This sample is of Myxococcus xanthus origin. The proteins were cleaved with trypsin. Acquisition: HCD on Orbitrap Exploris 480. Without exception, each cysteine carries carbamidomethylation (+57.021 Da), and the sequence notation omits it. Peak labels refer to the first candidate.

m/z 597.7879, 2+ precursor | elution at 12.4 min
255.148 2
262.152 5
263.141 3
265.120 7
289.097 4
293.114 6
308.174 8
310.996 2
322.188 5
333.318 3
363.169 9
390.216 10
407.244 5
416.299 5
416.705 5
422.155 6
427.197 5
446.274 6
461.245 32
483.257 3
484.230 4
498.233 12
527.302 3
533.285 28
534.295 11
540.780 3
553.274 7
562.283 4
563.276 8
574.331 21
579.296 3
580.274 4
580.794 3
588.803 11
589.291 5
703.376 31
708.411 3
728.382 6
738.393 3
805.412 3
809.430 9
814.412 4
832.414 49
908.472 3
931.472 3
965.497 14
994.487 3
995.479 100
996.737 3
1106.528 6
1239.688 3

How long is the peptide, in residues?
10 residues.

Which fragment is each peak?
y2 262.15
int YE-CO 265.12
int YE 293.11
b3 363.17
y3 390.22
y7 2+ 416.71
int YEE 422.16
y4 461.25
y9-H2O 2+ 553.27
y9 2+ 562.28
y5 574.33
y6 703.38
y7-H2O 814.41
y7 832.41
y8 995.48
y9-NH3 1106.53

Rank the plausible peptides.
AQYEEIAQRS (almost certain, 99%)

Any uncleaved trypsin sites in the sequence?
1: after R9.